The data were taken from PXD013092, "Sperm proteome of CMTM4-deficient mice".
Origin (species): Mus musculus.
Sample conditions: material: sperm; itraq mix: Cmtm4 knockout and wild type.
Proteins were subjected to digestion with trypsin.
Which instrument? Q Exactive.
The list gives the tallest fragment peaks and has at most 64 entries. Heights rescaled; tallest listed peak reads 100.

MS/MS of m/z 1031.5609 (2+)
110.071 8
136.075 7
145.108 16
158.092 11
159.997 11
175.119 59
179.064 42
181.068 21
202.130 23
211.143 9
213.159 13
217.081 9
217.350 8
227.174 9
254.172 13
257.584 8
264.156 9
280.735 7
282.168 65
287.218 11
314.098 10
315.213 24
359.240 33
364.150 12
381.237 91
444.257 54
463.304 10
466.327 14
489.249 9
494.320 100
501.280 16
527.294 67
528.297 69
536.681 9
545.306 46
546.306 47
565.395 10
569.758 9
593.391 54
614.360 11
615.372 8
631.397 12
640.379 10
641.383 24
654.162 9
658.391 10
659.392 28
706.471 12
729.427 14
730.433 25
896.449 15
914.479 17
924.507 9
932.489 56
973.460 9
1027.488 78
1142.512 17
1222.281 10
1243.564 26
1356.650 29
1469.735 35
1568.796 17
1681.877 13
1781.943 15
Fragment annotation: 175.119 y1+; 359.240 y3+; 896.449 y8+; 1027.488 y9+; 1142.512 y10+; 1243.564 y11+; 1356.650 y12+; 1469.735 y13+; 1568.796 y14+; 1681.877 y15+; 282.168 b1+; 381.237 b2+; 494.320 b3+; 593.391 b4+; 706.471 b5+; 158.092 y1-NH3+; 254.172 a1+; 466.327 a3+; 565.395 a4+; 213.159 int(VL); 217.081 int(TD); 227.174 int(IL); 364.150 int(YAE); 110.071 immonium H; 136.075 immonium Y; 145.108 intact tag
Peptide candidates: {"[+144.1021]-HVLVILTDMSSYAEALR": "firm, 99%"}
Formula: C89[13C]3H152N23[15N]O27S; Theoretical neutral mass: 2061.1050 Da; Precursor mass error: +1.1 ppm; Cleavages seen: 11 of 16; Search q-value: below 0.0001